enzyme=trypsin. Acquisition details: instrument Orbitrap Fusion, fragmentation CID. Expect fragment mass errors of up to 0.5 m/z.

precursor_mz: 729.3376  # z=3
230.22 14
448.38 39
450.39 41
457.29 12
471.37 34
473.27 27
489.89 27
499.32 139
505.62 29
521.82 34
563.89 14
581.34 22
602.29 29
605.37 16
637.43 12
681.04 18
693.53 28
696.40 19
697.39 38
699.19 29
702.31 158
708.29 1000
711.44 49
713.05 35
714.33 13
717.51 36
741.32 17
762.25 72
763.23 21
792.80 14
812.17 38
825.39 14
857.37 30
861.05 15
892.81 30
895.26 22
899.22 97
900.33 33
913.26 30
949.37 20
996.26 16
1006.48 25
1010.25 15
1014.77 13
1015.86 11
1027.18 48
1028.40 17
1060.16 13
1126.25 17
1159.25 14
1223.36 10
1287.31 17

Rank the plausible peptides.
* [+229.1629]-STYC[+57.0215]ATM[+15.9949]VQHC[+57.0215]EALNR, 0.99

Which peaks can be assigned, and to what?
473.27 = y4, 581.34 = b3, 602.29 = y5, 762.25 = y6, 763.23 = y6 isotope, 812.17 = b5, 857.37 = b12 2+, 892.81 = b13 2+, 895.26 = b6-H2O, 899.22 = y7, 900.33 = y7 isotope, 913.26 = b6, 949.37 = b14 2+, 1006.48 = b15 2+, 1027.18 = y8

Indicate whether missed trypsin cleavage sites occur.
No missed sites.

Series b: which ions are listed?
b3, b5, b6, b12, b13, b14 and b15.

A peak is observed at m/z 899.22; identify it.
At m/z 899.22: y7, corresponding to the last 7 residues (HCEALNR), charge 1+.

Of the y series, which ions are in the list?
y4, y5, y6, y7 and y8.